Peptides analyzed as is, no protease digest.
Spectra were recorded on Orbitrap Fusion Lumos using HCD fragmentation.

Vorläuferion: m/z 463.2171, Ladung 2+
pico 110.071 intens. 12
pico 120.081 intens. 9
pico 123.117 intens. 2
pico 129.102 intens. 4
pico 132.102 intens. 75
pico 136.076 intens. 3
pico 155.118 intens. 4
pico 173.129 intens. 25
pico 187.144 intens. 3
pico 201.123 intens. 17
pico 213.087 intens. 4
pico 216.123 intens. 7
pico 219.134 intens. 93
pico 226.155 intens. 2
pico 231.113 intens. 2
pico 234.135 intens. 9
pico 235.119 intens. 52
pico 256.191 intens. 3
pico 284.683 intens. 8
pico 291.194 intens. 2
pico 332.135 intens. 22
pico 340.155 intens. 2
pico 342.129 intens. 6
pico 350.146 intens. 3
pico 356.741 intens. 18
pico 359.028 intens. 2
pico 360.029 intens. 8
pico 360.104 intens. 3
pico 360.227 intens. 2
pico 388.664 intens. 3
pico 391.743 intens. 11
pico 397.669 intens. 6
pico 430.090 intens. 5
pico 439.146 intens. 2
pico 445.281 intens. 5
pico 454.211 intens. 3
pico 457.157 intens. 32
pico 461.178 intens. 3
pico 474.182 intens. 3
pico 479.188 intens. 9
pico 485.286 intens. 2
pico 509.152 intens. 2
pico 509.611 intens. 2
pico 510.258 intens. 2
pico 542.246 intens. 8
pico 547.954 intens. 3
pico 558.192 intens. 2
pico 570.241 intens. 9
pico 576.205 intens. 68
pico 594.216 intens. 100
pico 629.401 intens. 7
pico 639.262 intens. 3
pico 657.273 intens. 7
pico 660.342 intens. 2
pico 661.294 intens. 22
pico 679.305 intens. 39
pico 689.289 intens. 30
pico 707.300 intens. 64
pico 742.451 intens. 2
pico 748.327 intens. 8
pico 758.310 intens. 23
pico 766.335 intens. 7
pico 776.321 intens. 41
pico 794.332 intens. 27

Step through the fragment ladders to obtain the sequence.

The neutral mass of the precursor (m/z 463.2171, 2+) is 924.420 Da.

Take a proton (1.007) as the start and read the b series from the N-terminus:
b2 235.119: +234.112 = possibly A + Y, or F + S, or H + P (order not shown)
b3 350.146: +115.027 = D
b4 479.188: +129.042 = E
b5 594.216: +115.028 = D
b6 707.300: +113.084 = L/I
b7 794.332: +87.032 = S
From the final b ion to the full peptide (MH+, water subtracted): 113.08 = L/I

Result: [234.112 Da]DEDLSL, incomplete where a mass is shown. L stands for leucine or isoleucine, which have the same mass.

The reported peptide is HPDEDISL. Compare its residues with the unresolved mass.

HP accounts for the 234.112 gap (calc. 234.112).
The peptide's calculated mass is 924.419 Da.

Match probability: 0.99
Peaks accounted for:
y1+ 132.102
y2+ 219.134
b2+ 235.119
b3+ 350.146
b4+ 479.188
b5+ 594.216
b6+ 707.300
b7+ 794.332
b7++ 397.669
y2-H2O+ 201.123
b3-H2O+ 332.135
b4-H2O+ 461.178
b5-H2O+ 576.205
b6-H2O+ 689.289
b7-H2O+ 776.321
b7-H2O++ 388.664
a6+ 679.305
a7+ 766.335
prec-H2O++ 454.211
int(PD) 213.087
int(PDE) 342.129
int(DED) 360.104
int(PDED) 457.157
int(PDEDI) 570.241
int(PDEDIS) 657.273
imm H 110.071